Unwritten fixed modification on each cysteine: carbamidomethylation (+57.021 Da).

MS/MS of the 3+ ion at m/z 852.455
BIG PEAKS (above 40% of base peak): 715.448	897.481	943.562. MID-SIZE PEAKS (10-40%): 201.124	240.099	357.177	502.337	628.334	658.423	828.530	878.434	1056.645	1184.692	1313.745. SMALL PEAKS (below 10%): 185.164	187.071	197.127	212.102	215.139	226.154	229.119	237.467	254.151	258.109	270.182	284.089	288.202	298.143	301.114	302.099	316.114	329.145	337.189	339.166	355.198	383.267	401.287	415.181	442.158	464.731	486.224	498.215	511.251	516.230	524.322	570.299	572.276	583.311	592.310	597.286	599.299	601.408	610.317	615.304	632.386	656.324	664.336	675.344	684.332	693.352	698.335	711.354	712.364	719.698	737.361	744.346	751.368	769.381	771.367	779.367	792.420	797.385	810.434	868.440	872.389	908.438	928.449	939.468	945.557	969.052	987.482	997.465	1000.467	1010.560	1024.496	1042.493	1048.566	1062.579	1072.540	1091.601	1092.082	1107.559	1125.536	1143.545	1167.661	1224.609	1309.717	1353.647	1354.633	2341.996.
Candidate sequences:
  TVSSPGVTVEDAVEQIDIGGVTLLR: almost certain, 99%
Intensity explained: 66%
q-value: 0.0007
Protein: Bifunctional purine biosynthesis protein ATIC (atic, B3DKL0)
Position in protein: 108-132
Organism: Danio rerio
Precursor neutral mass: 2554.343 Da
Order not shown by the fragments: T1-V2, S3-V7, T8-A12, L24-R25
Labelled peaks: 288.20 (y2+), 401.29 (y3+), 502.34 (y4+), 601.41 (y5+), 658.42 (y6+), 715.45 (y7+), 828.53 (y8+), 943.56 (y9+), 1056.65 (y10+), 1184.69 (y11+), 1313.75 (y12+), 201.12 (b2+), 628.33 (b7+), 1143.55 (b12+), 1167.66 (y11-NH3+), 357.18 (b4-H2O+), 511.25 (b6-H2O+), 610.32 (b7-H2O+), 810.43 (b9-H2O+), 939.47 (b10-H2O+), 1125.54 (b12-H2O+), 1224.61 (b13-H2O+), 1353.65 (b14-H2O+), 187.07 (int(DA)), 197.13 (int(TL-H2O)), 215.14 (int(TL)), 229.12 (int(VE)), 240.10 (int(EQ-H2O)), 254.15 (int(PGV)), 258.11 (int(EQ)), 316.11 (int(EDA)), 329.15 (int(SSPG)), 355.20 (int(PGVT)), 415.18 (int(VEDA)), 486.22 (int(EQID)), 583.31 (int(PGVTVE))

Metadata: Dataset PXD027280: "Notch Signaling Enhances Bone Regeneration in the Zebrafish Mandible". Sample origin: Danio rerio. The sample: material: regenerating mandible tissue. Digestion was done with trypsin. Acquisition instrument: Q Exactive HF. Note that fragments of known charge are reported as if singly charged.